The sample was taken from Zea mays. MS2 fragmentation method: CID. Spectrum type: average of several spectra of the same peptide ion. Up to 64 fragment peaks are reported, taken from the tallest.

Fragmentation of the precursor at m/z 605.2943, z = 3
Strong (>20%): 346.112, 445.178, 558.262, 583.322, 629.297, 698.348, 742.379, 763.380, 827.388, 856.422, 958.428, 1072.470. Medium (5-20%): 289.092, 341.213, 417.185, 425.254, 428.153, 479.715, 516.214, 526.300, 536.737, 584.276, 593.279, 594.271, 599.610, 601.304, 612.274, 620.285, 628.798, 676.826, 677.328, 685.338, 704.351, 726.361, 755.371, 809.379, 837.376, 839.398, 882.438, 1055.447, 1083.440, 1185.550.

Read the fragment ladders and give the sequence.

Taking the precursor at m/z 605.2943 with its charge of 3+, we get a neutral mass of 1812.861 Da.

y series from the C-terminal end, starting value H2O + H+ (19.018):
y? 425.254: +406.236 = a gap of unknown composition
y? 526.300: +101.046 = T
y? 583.322: +57.022 = G
y? 698.348: +115.026 = D
y? 827.388: +129.040 = E
y? 958.428: +131.040 = M
y? 1072.470: +114.042 = N
y? 1185.550: +113.080 = L/I
Taking the last y ion from MH+ leaves 628.32 = a gap of unknown composition

b series, read from the N-terminus, beginning at a proton (1.007):
b? 289.092: +288.085 = a gap of unknown composition
b? 346.112: +57.020 = G
b? 445.178: +99.066 = V
b? 558.262: +113.084 = L/I
b? 629.297: +71.035 = A
b? 742.379: +113.082 = L/I
b? 856.422: +114.043 = N

The steps fix [288.085 Da]GVLALNMEDGT[406.236 Da], where a mass stands for residues that they leave open. L = Leu or Ile.

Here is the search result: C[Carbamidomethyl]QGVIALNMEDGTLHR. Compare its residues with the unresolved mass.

C[Carbamidomethyl]Q accounts for the 288.085 gap (calc. 288.089).
LHR accounts for the 406.236 gap (calc. 406.244).
Calculated mass 1812.861 Da; observed 1812.861 Da.

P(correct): 99%
Fragment annotation: 698.35 [y6+] | 827.39 [y7+] | 629.30 [b6+] | 583.32 [y5+] | 958.43 [y8+] | 1072.47 [y9+] | 445.18 [b4+] | 558.26 [b5+] | 742.38 [b7+] | 346.11 [b3+] | 856.42 [b8+] | 763.38 [y14++] | 685.34 [y12++] | 628.80 [y11++] | 612.27 [b6-NH3+] | 809.38 [y7-H2O+] | 417.19 [a4+] | 593.28 [y10++] | 289.09 [b2+] | 536.74 [y9++] | 425.25 [y3+] | 726.36 [y13-NH3++] | 599.61 [p-NH3+++] | 526.30 [y4+] | 341.21 [internal GVIA] | 839.40 [b8-NH3+] | 428.15 [b4-NH3+] | 1185.55 [y10+] | 620.29 [y11-NH3++] | 677.33 [y12-NH3++ isotope] | 1055.45 [y9-NH3+] | 601.30 [a6+] | 584.28 [y10-H2O++] | 479.72 [y8++] | 676.83 [y12-NH3++]